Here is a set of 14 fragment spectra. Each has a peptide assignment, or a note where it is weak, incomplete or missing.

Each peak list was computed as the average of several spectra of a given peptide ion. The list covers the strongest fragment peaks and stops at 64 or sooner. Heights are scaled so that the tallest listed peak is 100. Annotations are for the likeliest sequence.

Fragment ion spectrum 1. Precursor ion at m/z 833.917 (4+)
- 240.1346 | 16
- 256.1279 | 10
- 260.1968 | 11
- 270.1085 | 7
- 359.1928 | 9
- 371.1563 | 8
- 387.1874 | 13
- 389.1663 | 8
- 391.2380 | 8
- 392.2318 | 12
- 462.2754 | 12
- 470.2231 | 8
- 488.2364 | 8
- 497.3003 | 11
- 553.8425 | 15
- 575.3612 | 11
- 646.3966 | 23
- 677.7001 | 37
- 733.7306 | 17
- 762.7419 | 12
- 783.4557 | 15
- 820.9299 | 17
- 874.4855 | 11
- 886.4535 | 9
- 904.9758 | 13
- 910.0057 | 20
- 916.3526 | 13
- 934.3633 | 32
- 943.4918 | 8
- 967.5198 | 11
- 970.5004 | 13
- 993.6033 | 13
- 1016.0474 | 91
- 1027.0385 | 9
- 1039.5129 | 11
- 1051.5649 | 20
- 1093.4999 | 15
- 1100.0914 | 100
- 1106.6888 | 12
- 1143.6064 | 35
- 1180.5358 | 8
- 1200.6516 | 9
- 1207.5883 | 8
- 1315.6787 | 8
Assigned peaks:
y2: 260.1968
y3: 391.2380
y4: 462.2754
y5: 575.3612
y6: 646.3966
y7: 783.4557
y7 2+: 392.2318
y9 2+: 497.3003
y10 2+: 553.8425
y15 2+: 874.4855
y16 2+: 910.0057
y17 2+: 967.5198
y18 2+: 1016.0474
y18 3+: 677.7001
y19 2+: 1051.5649
y20 2+: 1100.0914
y20 3+: 733.7306
y21 2+: 1143.6064
y21 3+: 762.7419
b4: 387.1874
b5: 488.2364
b9: 934.3633
b3-H2O: 240.1346
b5-H2O: 470.2231
b9-H2O: 916.3526
a4: 359.1928
SPA internal: 256.1279
TGET internal: 389.1663
Peptide call: VTGETN[+0.9840]TDDLSPAPDAWSRPDIPLHALAMLK [0.99]

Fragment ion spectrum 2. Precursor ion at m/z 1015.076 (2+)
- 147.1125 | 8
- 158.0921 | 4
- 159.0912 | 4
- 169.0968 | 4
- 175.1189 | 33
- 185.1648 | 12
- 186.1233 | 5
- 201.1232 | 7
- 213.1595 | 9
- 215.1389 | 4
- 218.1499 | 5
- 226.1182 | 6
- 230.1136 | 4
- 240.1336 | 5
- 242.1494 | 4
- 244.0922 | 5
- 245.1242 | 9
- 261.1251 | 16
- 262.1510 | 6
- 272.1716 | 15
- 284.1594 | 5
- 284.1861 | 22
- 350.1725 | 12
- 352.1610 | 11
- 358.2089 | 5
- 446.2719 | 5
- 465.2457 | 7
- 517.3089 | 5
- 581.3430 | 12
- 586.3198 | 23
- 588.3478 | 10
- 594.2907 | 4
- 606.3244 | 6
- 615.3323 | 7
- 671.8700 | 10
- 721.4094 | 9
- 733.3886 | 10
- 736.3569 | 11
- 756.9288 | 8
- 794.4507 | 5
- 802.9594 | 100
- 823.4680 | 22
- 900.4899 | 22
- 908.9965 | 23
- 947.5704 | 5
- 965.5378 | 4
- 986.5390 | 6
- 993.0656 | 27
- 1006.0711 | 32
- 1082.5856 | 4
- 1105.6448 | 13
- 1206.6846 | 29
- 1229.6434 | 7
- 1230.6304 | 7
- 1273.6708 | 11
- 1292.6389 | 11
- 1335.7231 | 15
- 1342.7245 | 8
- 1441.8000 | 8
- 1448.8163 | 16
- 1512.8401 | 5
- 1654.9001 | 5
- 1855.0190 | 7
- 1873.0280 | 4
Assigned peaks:
y1: 175.1189
y2: 262.1510
y4: 446.2719
y5: 517.3089
y6: 588.3478
y9: 947.5704
y11: 1105.6448
y12: 1206.6846
y13: 1335.7231
y14: 1448.8163
y15 2+: 802.9594
y17 2+: 908.9965
y18 2+: 965.5378
b2: 213.1595
b5: 581.3430
b7: 823.4680
b10: 1082.5856
b11: 1229.6434
b11 2+: 615.3323
b12: 1342.7245
b12 2+: 671.8700
b13: 1441.8000
b13 2+: 721.4094
b14: 1512.8401
b14 2+: 756.9288
b16: 1654.9001
b18: 1855.0190
y1-NH3: 158.0921
y2-NH3: 245.1242
y3-NH3: 358.2089
y15-NH3 2+: 794.4507
y17-NH3 2+: 900.4899
b11-H2O 2+: 606.3244
a2: 185.1648
precursor-H2O 2+: 1006.0711
IS internal: 201.1232
VAA internal: 242.1494
b11 isotope: 1230.6304
Peptide call: VLPDRIETGTFLVAAAISR [0.99]

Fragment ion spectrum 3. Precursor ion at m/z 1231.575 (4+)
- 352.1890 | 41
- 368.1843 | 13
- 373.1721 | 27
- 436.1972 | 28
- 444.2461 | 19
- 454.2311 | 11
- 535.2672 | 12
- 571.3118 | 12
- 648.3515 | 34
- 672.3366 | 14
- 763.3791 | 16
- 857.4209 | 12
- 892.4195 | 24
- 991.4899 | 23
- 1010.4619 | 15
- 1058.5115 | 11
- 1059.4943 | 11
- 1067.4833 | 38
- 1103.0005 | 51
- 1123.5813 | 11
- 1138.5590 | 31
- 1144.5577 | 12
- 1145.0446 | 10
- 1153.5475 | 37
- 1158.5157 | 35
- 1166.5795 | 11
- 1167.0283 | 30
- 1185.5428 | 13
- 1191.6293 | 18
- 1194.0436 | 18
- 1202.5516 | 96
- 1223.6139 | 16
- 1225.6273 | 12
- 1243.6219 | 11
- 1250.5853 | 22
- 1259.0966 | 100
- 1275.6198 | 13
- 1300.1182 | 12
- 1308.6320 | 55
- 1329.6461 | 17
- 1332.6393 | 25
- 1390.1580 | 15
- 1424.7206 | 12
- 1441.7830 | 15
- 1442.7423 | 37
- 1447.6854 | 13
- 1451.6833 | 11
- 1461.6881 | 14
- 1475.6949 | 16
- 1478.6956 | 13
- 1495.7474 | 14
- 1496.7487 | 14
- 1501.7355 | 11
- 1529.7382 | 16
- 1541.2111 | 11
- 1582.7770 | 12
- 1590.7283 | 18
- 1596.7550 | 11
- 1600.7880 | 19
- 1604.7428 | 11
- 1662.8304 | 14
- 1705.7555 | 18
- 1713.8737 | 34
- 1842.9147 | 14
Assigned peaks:
y3: 436.1972
y4: 535.2672
y5: 648.3515
y6: 763.3791
y7: 892.4195
y8: 991.4899
y9: 1138.5590
y10: 1275.6198
y11: 1332.6393
y12: 1461.6881
y13: 1590.7283
y14: 1705.7555
y17 2+: 1010.4619
y27 2+: 1541.2111
y38 3+: 1451.6833
b4: 373.1721
b6: 571.3118
b11: 1166.5795
b12: 1329.6461
b14: 1529.7382
b15: 1600.7880
b16: 1713.8737
b17: 1842.9147
y20-H2O 2+: 1158.5157
y21-H2O 2+: 1194.0436
y22-H2O 2+: 1250.5853
y23-H2O 2+: 1300.1182
b5-H2O: 454.2311
b13-H2O: 1424.7206
b15-H2O: 1582.7770
b21-H2O 2+: 1145.0446
Peptide call: VTDGVVTDEIHYLSAIEEGN[+0.9840]YVIAQAN[+0.9840]SNLDEEGHFVEDLVTC[+57.0215]R [0.50]; VTDGVVTDEIHYLSAIEEGNYVIAQAN[+0.9840]SN[+0.9840]LDEEGHFVEDLVTC[+57.0215]R [0.30]; VTDGVVTDEIHYLSAIEEGN[+0.9840]YVIAQ[+0.9840]ANSNLDEEGHFVEDLVTC[+57.0215]R [0.10]; VTDGVVTDEIHYLSAIEEGN[+0.9840]YVIAQANSN[+0.9840]LDEEGHFVEDLVTC[+57.0215]R [0.05]

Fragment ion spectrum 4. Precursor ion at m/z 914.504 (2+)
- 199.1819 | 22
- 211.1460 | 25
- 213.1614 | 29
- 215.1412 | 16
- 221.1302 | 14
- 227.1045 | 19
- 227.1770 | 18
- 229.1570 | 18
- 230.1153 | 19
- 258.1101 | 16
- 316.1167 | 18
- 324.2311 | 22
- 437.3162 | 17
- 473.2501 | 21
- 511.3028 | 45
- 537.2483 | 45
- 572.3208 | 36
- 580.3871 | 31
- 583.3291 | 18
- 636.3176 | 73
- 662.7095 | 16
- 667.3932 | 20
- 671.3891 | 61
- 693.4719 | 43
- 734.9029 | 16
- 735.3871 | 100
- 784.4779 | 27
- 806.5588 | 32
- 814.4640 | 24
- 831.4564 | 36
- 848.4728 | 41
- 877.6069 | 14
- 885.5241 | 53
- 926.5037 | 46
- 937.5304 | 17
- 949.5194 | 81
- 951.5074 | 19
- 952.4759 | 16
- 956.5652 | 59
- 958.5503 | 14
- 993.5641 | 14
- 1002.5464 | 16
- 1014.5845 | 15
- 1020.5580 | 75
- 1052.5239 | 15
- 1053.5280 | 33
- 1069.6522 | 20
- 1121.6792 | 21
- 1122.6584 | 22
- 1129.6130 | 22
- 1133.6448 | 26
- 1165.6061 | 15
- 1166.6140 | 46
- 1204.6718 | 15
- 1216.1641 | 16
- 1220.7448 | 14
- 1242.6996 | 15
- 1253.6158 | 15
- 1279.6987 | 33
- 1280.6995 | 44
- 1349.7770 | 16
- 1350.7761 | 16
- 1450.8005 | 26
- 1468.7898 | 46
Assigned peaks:
y5: 511.3028
y7: 667.3932
y11: 1129.6130
y12: 1242.6996
y14: 1468.7898
y14 2+: 734.9029
b2: 213.1614
b9: 1014.5845
y14-H2O: 1450.8005
Peptide call: VLFPEIDSLFGVPAPAR [0.90]

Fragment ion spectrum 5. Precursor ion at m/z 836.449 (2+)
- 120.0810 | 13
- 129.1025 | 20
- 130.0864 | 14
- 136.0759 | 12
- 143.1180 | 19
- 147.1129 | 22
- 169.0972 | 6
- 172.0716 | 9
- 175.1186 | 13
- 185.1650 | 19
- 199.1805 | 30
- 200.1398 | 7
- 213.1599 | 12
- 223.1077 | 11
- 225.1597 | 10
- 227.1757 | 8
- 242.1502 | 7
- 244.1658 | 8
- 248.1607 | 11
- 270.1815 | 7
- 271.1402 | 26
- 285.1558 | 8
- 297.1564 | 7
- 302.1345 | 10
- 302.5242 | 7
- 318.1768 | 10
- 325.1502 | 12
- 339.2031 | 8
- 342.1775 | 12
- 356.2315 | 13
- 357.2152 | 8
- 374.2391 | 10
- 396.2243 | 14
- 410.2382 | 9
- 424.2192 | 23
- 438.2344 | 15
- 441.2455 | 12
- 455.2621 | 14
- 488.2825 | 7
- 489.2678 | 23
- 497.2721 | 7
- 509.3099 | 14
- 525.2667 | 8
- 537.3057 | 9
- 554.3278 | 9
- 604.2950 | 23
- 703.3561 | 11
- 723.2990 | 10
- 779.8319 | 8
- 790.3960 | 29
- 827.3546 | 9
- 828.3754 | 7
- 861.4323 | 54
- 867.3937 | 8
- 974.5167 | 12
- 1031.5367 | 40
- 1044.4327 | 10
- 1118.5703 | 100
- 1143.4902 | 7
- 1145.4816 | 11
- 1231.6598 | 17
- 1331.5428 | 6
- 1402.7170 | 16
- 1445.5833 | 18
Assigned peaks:
y1: 147.1129
y3: 374.2391
y4: 489.2678
y5: 604.2950
y6: 703.3561
y7: 790.3960
y8: 861.4323
y9: 974.5167
y10: 1031.5367
y11: 1118.5703
y12: 1231.6598
y14: 1402.7170
b3: 270.1815
b5: 441.2455
b6: 554.3278
y1-H2O: 129.1025
y1-NH3: 130.0864
y3-H2O: 356.2315
y3-NH3: 357.2152
b5-NH3: 424.2192
b6-NH3: 537.3057
a2: 143.1180
GN internal: 172.0716
GIA internal: 242.1502
VGN internal: 271.1402
GNI internal: 285.1558
SVD internal: 302.1345
AVGN internal: 342.1775
Peptide call: VAVGNISGIASVDDQVK [0.99]

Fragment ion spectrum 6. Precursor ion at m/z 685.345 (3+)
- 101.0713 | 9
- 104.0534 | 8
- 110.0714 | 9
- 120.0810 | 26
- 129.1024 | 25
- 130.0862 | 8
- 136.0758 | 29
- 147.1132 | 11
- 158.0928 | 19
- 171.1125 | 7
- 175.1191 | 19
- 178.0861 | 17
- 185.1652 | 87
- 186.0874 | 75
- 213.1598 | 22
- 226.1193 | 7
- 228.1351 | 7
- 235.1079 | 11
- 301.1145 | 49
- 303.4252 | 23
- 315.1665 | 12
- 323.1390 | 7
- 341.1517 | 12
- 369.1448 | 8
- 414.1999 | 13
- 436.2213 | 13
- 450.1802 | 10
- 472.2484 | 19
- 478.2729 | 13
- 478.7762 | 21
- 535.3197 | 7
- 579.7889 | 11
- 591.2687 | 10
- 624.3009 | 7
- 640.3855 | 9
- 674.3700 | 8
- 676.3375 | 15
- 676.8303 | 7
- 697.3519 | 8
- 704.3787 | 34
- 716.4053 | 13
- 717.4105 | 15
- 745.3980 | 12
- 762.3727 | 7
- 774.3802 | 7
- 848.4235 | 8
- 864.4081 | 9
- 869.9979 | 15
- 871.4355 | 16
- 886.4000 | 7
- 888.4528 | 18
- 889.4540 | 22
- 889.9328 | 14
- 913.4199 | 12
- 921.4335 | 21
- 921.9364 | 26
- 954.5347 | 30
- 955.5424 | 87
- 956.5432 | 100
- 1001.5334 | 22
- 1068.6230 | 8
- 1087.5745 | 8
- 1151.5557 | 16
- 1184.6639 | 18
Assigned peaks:
y1: 147.1132
y6: 704.3787
y11: 1151.5557
y14 2+: 762.3727
y17 2+: 921.4335
b2: 213.1598
y1-H2O: 129.1024
y1-NH3: 130.0862
y6-CH4SO: 640.3855
a2: 185.1652
NGFM internal: 450.1802
imm. Q: 101.0713
imm. M: 104.0534
imm. F: 120.0810
y17 2+ isotope: 921.9364
Peptide call: VINGFMIQGGGFEPGM[+15.9949]KQK [0.90]

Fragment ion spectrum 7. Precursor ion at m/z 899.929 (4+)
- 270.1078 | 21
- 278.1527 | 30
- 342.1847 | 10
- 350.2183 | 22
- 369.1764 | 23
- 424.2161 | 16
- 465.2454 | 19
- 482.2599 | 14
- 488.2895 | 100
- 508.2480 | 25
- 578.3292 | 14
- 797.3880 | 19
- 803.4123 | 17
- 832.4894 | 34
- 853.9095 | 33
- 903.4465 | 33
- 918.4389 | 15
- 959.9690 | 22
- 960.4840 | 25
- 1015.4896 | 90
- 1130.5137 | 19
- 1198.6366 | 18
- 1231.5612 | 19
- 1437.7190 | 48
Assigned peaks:
y2: 278.1527
y4: 488.2895
y6: 803.4123
y7: 918.4389
y8: 1015.4896
y8 2+: 508.2480
y9: 1130.5137
y10: 1231.5612
b3: 350.2183
b4: 465.2454
b5: 578.3292
b17 2+: 960.4840
PGD internal: 270.1078
PIM internal: 342.1847
PGDV internal: 369.1764
PGDVL internal: 482.2599
Peptide call: VIHDISEMN[+0.9840]RIEPGDVLVTDMTDPDWEPIMK [0.90]

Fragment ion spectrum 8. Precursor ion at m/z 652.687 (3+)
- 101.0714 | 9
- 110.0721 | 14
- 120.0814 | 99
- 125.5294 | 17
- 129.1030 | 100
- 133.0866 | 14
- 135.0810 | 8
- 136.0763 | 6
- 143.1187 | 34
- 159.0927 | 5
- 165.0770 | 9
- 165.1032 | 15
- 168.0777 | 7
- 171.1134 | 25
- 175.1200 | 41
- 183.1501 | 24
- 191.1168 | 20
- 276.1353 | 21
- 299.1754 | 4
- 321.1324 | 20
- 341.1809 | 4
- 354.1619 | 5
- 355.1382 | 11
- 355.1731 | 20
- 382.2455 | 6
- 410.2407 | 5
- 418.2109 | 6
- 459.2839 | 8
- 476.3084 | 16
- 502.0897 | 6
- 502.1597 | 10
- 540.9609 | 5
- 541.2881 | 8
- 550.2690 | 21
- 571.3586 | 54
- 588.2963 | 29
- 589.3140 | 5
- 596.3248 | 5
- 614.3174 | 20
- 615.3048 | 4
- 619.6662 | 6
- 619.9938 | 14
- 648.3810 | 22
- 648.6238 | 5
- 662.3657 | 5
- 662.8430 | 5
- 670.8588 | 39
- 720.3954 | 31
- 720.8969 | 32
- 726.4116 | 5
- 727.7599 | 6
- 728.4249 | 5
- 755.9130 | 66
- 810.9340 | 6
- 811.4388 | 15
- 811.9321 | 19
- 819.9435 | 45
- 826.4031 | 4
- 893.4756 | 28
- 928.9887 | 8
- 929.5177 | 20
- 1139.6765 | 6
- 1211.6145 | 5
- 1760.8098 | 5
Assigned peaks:
y1: 175.1200
y9 2+: 550.2690
y10 2+: 614.3174
y11 2+: 670.8588
y12 2+: 720.3954
y14 2+: 819.9435
y15 2+: 893.4756
y16 2+: 928.9887
y16 3+: 619.6662
b2: 171.1134
b14 2+: 755.9130
y14-H2O 2+: 810.9340
a2: 143.1187
FQ internal: 276.1353
QAV internal: 299.1754
AFQA internal: 418.2109
imm. Q: 101.0714
imm. F: 120.0814
imm. Y: 136.0763
y12 2+ isotope: 720.8969
Peptide call: VAFQAVIKAGQYAYRDR [0.99]

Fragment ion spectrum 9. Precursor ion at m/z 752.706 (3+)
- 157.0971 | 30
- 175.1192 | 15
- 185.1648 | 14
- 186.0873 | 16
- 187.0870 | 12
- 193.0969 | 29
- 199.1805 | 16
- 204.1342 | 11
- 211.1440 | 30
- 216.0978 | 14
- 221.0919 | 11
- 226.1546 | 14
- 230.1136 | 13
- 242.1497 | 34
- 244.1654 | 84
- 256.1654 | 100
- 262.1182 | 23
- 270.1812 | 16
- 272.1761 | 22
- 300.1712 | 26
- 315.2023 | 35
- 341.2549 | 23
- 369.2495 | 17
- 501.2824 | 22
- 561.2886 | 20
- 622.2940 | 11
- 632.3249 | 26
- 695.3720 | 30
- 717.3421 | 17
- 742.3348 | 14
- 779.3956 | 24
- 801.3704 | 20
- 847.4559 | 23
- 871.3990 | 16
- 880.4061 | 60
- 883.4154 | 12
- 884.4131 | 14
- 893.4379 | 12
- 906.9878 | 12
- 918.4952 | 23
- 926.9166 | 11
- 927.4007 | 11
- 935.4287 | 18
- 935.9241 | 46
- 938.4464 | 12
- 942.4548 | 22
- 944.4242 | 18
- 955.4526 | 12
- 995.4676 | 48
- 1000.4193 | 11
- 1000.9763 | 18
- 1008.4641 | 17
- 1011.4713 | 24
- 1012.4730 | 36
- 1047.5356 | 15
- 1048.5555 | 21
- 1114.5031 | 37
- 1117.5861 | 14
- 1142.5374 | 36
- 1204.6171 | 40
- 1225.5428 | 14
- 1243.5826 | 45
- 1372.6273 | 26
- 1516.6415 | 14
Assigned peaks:
y2: 204.1342
y8: 938.4464
y9: 995.4676
y10: 1142.5374
y11: 1243.5826
y11 2+: 622.2940
y12: 1372.6273
y14 2+: 801.3704
y16 2+: 880.4061
y18 2+: 1000.9763
b2: 157.0971
b3: 256.1654
b4: 369.2495
y13-NH3 2+: 742.3348
y16-H2O 2+: 871.3990
y17-H2O 2+: 935.4287
y17-NH3 2+: 935.9241
a4: 341.2549
GVL internal: 270.1812
Peptide call: VGVLQGTTQETFGNEHWAPKG [0.99]

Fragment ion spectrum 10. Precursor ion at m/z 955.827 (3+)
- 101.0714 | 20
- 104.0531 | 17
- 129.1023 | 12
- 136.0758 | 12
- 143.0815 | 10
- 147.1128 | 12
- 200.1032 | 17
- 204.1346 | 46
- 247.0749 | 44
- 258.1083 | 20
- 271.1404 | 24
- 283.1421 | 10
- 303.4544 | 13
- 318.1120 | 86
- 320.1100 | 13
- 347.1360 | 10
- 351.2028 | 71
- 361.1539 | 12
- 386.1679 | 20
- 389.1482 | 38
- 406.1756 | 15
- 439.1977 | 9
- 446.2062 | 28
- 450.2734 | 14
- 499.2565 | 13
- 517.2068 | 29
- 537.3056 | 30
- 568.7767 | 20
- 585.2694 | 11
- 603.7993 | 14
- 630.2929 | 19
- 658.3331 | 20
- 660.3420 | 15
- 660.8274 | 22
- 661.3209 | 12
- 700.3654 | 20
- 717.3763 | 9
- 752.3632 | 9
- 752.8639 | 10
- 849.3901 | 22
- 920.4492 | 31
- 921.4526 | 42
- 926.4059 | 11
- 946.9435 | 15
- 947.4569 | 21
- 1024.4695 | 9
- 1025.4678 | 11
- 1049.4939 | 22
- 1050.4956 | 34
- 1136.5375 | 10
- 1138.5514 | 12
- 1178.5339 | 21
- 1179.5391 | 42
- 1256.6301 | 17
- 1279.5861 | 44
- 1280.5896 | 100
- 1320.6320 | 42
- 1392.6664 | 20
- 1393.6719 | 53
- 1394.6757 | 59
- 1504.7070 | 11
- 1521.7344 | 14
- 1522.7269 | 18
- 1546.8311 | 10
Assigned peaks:
y8: 926.4059
y10: 1136.5375
y10 2+: 568.7767
y12: 1320.6320
y12 2+: 660.8274
y13 2+: 717.3763
y14: 1546.8311
b11 2+: 603.7993
b12 2+: 660.3420
y12-CH4SO: 1256.6301
imm. Q: 101.0714
imm. M: 104.0531
y12 2+ isotope: 661.3209
Peptide call: VQQM[+15.9949]IHPGVEALLLPSPISVEM[+15.9949]SAMR [0.40]; VQQM[+15.9949]IHPGVEALLLPSPISVEMSAM[+15.9949]R [0.15]

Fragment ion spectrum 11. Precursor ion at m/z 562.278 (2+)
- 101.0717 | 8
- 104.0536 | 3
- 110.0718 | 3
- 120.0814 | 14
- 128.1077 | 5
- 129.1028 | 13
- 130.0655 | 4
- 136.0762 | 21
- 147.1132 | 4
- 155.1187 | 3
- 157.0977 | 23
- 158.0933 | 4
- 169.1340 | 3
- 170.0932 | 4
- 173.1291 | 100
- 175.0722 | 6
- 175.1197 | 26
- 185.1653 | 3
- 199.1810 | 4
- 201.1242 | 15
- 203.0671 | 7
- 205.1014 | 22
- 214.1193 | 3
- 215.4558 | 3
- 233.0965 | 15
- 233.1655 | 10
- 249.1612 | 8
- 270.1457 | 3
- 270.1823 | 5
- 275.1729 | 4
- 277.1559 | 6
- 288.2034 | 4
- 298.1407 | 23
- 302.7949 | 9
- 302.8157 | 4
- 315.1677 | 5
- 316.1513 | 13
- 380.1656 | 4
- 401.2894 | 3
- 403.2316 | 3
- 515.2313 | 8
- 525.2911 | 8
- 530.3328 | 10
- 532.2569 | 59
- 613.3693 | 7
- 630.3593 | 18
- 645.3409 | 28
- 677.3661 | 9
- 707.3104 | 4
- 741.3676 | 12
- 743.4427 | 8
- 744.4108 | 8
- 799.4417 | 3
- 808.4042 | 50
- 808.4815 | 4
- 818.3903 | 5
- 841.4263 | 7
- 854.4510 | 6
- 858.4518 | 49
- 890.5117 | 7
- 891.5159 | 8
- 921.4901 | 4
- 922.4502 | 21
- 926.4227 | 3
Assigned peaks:
y1: 175.1197
y2: 288.2034
y3: 401.2894
y4: 530.3328
y5: 677.3661
y6: 808.4042
b2: 201.1242
b3: 316.1513
y1-NH3: 158.0933
y5-CH4SO: 613.3693
y6-CH4SO: 744.4108
b3-H2O: 298.1407
a2: 173.1291
imm. M: 104.0536
Peptide call: TVN[+0.9840]MM[+15.9949]ELIR [0.95]

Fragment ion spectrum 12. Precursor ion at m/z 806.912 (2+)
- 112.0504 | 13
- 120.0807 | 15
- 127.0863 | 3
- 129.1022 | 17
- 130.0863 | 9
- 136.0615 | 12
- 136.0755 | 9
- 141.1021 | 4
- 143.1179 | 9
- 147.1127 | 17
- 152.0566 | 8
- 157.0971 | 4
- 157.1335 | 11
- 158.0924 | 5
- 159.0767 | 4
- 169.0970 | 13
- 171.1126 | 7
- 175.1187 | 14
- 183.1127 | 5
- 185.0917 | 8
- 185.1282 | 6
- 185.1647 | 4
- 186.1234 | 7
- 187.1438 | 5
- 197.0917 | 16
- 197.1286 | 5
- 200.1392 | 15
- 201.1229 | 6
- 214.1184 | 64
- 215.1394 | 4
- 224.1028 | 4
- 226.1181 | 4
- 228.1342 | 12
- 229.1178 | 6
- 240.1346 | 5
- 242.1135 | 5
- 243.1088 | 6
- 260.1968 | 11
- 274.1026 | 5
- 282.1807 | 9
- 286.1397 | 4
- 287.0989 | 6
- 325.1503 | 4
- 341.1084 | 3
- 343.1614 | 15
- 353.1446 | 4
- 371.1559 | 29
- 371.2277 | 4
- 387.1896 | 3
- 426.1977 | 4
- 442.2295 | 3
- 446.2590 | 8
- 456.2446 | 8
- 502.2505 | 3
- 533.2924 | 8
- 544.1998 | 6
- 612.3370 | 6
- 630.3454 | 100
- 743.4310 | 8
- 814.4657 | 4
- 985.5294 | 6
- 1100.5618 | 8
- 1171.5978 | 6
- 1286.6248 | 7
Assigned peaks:
y1: 147.1127
y2: 260.1968
y4: 446.2590
y5: 533.2924
y6: 630.3454
y7: 743.4310
y8: 814.4657
y10: 985.5294
y11: 1100.5618
y12: 1171.5978
y13: 1286.6248
b2: 214.1184
b4: 442.2295
y1-H2O: 129.1022
y1-NH3: 130.0863
y3-H2O: 371.2277
y6-H2O: 612.3370
y9-NH3 2+: 456.2446
b2-NH3: 197.0917
a2: 186.1234
PS-CO internal: 157.0971
AI-CO internal: 157.1335
PS internal: 185.0917
AI internal: 185.1282
NI-CO internal: 200.1392
ID-CO internal: 201.1229
PSG-H2O internal: 224.1028
NI internal: 228.1342
ID internal: 229.1178
PSG internal: 242.1135
GNA internal: 243.1088
SGE internal: 274.1026
AIP internal: 282.1807
N[+0.9840]GN internal: 287.0989
NID internal: 343.1614
PSGE internal: 371.1559
SGEL internal: 387.1896
Peptide call: VNIDAN[+0.9840]GNAIPSGELK [0.98]

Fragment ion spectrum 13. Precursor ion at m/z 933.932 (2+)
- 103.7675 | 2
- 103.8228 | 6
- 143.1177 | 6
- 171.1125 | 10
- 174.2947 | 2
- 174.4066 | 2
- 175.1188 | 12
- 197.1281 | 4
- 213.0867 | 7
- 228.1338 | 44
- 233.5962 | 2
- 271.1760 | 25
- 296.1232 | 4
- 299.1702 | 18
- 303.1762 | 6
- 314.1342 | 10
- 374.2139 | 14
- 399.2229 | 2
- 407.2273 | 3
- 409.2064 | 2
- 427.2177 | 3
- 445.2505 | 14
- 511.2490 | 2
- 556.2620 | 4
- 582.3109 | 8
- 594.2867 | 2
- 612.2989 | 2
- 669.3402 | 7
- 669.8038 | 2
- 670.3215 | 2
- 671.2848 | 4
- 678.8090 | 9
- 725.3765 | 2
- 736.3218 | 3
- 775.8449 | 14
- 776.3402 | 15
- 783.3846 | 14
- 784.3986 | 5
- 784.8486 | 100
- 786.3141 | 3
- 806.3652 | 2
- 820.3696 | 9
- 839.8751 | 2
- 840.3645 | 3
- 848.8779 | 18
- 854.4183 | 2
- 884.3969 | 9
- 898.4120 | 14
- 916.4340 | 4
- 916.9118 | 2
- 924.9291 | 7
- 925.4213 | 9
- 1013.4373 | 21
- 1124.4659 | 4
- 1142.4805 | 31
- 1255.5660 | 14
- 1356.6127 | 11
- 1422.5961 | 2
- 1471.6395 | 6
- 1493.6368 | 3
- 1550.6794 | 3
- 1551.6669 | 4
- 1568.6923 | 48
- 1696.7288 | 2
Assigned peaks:
y1: 175.1188
y2: 303.1762
y3: 374.2139
y4: 445.2505
y5: 582.3109
y6: 669.3402
y7: 783.3846
y8: 898.4120
y9: 1013.4373
y10: 1142.4805
y11: 1255.5660
y12: 1356.6127
y12 2+: 678.8090
y13: 1471.6395
y13 2+: 736.3218
y14: 1568.6923
y14 2+: 784.8486
y15 2+: 820.3696
y16 2+: 848.8779
y17 2+: 884.3969
b2: 171.1125
b3: 228.1338
b4: 299.1702
b6: 511.2490
b7: 612.2989
b8: 725.3765
b9: 854.4183
b15: 1493.6368
y10-H2O: 1124.4659
y12-H2O 2+: 669.8038
y14-H2O: 1550.6794
y14-NH3: 1551.6669
y14-H2O 2+: 775.8449
y14-NH3 2+: 776.3402
y16-H2O 2+: 839.8751
y16-NH3 2+: 840.3645
b7-H2O: 594.2867
a2: 143.1177
a4: 271.1760
precursor-H2O 2+: 924.9291
precursor-NH3 2+: 925.4213
PD internal: 213.0867
PDT-H2O internal: 296.1232
PDT internal: 314.1342
PDTL internal: 427.2177
PDTLE internal: 556.2620
PDTLED internal: 671.2848
y7 isotope: 784.3986
Peptide call: VAGAPDTLEDDNSHAAQR [0.99]

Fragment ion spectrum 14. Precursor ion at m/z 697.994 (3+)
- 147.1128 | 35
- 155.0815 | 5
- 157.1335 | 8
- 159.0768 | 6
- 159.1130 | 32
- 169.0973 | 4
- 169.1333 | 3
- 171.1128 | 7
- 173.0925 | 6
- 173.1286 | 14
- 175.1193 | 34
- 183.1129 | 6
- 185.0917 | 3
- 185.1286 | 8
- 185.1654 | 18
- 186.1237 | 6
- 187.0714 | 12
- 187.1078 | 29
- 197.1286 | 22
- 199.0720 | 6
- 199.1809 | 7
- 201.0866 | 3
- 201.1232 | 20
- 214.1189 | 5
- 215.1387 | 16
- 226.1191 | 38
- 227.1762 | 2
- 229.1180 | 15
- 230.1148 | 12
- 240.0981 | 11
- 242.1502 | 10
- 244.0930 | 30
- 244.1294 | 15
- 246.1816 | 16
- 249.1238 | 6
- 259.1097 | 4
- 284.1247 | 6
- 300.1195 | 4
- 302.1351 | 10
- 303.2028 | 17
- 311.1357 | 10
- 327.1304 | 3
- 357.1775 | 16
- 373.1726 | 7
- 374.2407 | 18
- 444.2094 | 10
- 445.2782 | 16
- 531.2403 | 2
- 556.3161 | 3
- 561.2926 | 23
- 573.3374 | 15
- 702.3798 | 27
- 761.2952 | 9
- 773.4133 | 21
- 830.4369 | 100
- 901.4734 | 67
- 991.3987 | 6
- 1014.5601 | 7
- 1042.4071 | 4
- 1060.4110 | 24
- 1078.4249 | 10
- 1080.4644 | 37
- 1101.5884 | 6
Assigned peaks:
y1: 147.1128
y2: 246.1816
y3: 303.2028
y4: 374.2407
y5: 445.2782
y6: 573.3374
y7: 702.3798
y8: 773.4133
y9: 830.4369
y10: 901.4734
y11: 1014.5601
y12: 1101.5884
b2: 187.1078
b3: 302.1351
b4: 373.1726
b5: 444.2094
b6: 531.2403
b8: 761.2952
b11: 1078.4249
b2-H2O: 169.0973
b3-H2O: 284.1247
b11-H2O: 1060.4110
a2: 159.1130
LA-CO internal: 157.1335
AS internal: 159.0768
AE-CO internal: 173.0925
SL-CO internal: 173.1286
SL-H2O internal: 183.1129
LA internal: 185.1286
DA internal: 187.0714
AE internal: 201.0866
SL internal: 201.1232
AAS internal: 230.1148
LAG internal: 242.1502
Peptide call: VSDAASN[+0.9840]DTESLAGAEQAAGVK [0.99]

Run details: Species of origin: Escherichia coli. How were the ions fragmented? By HCD.